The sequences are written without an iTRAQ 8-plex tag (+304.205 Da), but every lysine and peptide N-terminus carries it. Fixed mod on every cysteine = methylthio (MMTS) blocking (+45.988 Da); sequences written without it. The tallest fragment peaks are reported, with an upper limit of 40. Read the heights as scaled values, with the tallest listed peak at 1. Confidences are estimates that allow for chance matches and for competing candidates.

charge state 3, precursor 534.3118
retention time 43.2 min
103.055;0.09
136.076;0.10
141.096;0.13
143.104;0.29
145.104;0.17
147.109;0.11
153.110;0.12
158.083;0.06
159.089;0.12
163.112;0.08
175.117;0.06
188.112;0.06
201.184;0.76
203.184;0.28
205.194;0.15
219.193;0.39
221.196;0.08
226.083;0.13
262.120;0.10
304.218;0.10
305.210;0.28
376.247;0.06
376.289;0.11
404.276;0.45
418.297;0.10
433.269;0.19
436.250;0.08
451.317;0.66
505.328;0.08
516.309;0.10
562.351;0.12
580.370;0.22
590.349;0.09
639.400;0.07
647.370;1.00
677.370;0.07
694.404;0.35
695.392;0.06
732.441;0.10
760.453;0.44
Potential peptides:
1) VENLFNEK - 0.99
PTMs: only the fixed ones
Calculated mass: 1599.9082 Da
Error: +3.4 ppm
Matched intensity: 45%
From protein: General transcription factor II-I (GTF2I, P78347)
Protein positions: 737-744
Taxon: Homo sapiens
Precursor neutral mass: 1599.914 Da
Order taken from the database: E2-N3
Identified fragments: 262.120 [FN internal]; 376.289 [a1]; 404.276 [b1]; 451.317 [y1]; 505.328 [a2]; 562.351 [y2-H2O]; 580.370 [y2]; 647.370 [b3]; 677.370 [y3-NH3]; 694.404 [y3]; 760.453 [b4]

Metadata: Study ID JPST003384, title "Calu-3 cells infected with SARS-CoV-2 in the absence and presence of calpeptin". This sample is of Homo sapiens origin. The sample: strain: Calu-3; material: cells. Digestion was done with trypsin. Tandem mass spectra were obtained on TripleTOF 5600.